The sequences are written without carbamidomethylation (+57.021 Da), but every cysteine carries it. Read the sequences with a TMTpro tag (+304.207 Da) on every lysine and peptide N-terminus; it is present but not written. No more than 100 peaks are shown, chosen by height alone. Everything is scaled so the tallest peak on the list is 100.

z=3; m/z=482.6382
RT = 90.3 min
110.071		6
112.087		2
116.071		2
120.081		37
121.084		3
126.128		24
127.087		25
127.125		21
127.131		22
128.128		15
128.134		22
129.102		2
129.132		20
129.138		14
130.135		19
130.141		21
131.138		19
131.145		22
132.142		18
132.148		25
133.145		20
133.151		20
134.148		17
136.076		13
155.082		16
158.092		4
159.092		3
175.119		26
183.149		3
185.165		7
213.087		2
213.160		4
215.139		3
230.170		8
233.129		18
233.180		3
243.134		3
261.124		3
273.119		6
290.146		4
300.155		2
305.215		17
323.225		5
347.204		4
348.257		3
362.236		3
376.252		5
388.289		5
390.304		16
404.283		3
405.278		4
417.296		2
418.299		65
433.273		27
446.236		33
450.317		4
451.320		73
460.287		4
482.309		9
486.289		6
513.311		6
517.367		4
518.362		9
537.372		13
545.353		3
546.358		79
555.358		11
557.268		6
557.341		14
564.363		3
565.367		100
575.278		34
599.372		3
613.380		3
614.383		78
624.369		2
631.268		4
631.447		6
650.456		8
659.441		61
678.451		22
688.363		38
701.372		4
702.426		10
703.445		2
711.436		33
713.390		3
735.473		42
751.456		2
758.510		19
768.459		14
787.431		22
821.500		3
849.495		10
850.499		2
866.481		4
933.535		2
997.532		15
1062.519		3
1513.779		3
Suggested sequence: LFLGPYK [0.98]
Modified residues: only the fixed ones
Calculated monoisotopic mass: 1444.8939 Da
Share of listed intensity explained: 61%
Precursor neutral mass: 1444.893 Da
Annotated peaks: 120.081 (imm(F)) | 121.084 (imm(F) 13C) | 126.128 (tag reporter) | 127.087 (internal GP-CO) | 127.125 (tag reporter) | 127.131 (tag reporter) | 128.128 (tag reporter) | 128.134 (tag reporter) | 129.132 (tag reporter) | 129.138 (tag reporter) | 130.135 (tag reporter) | 130.141 (tag reporter) | 131.138 (tag reporter) | 131.145 (tag reporter) | 132.142 (tag reporter) | 132.148 (tag reporter) | 133.145 (tag reporter) | 133.151 (tag reporter) | 134.148 (tag reporter) | 136.076 (imm(Y)) | 155.082 (internal GP) | 233.129 (internal PY-CO) | 261.124 (internal PY) | 305.215 (whole tag) | 390.304 (a1) | 418.299 (b1) | 451.320 (y1) | 537.372 (a2) | 565.367 (b2) | 614.383 (y2) | 650.456 (a3) | 678.451 (b3) | 711.436 (y3) | 735.473 (b4) | 768.459 (y4)

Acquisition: The biological source of the sample is Rattus norvegicus. The sample: material: hippocampus; time: young adult (8 weeks old at start); tmt mix: ethanol gavage and water gavage rats; fraction: 3. Digest: trypsin. Measurements were performed with Q Exactive HF as the instrument.